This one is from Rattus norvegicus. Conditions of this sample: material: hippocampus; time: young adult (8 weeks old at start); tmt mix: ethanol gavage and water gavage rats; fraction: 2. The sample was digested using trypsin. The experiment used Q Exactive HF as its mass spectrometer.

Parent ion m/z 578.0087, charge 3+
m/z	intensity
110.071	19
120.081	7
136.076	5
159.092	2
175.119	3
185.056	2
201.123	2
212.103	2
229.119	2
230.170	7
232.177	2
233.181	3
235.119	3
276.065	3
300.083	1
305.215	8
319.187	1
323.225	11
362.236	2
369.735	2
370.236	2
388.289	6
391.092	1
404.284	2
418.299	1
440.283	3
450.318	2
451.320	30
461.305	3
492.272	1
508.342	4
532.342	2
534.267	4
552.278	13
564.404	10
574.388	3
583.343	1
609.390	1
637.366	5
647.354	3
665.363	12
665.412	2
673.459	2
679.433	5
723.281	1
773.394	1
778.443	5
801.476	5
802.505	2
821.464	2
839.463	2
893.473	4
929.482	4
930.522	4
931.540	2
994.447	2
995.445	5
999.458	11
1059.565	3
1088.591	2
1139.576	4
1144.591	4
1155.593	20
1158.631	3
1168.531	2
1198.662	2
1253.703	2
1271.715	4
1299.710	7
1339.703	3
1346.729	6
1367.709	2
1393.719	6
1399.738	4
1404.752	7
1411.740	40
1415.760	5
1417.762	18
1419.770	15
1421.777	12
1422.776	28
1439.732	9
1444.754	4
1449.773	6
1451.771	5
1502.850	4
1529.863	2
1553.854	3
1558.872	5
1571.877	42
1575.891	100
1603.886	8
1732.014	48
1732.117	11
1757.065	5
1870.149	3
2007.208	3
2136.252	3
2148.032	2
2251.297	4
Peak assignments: none made
Top hit: unknown